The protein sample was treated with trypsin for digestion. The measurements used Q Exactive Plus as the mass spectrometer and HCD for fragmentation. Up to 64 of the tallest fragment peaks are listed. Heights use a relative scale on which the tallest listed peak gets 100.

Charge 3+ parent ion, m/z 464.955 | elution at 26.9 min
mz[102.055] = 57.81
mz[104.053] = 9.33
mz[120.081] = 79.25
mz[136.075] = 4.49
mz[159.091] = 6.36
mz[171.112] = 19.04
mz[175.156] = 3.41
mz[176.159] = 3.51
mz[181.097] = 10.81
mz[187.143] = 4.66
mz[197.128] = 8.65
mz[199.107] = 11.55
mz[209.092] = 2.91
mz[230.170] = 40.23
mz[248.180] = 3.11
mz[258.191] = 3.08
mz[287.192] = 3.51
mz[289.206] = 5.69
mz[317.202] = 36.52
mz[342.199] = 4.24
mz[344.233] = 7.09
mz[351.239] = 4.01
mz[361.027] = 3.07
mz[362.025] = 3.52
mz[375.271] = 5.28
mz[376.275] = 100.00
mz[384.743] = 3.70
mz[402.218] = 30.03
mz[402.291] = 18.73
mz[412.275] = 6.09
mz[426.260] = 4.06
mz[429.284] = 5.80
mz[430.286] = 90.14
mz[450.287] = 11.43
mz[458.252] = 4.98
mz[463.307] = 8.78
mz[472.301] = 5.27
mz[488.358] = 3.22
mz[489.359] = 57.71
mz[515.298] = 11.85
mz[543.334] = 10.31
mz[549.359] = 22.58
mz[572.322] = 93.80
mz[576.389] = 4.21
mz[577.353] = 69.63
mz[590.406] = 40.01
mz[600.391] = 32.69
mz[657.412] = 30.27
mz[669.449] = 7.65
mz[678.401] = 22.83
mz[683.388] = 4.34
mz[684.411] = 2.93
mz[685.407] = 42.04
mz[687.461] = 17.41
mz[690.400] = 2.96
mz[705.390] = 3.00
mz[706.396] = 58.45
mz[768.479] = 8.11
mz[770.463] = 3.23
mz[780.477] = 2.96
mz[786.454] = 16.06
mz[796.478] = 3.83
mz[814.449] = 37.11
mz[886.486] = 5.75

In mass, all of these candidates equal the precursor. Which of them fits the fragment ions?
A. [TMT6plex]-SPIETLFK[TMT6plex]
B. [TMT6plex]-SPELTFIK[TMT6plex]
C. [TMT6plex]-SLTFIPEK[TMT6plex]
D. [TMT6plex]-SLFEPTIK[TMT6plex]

Result: D, [TMT6plex]-SLFEPTIK[TMT6plex].

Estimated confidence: high
Interpreted peaks: 102.055 imm(E), 120.081 imm(F), 171.112 int. PT-CO, 181.097 int. PT-H2O, 199.107 int. PT, 230.170 cleaved tag, 287.192 y3-NH3^2+, 289.206 a1, 317.202 b1, 344.233 y4^2+, 376.275 y1, 402.291 a2, 412.275 b2-H2O, 430.286 b2, 489.359 y2, 549.359 a3, 577.353 b3, 590.406 y3, 669.449 y4-H2O, 678.401 a4, 687.461 y4, 706.396 b4, 886.486 b6-H2O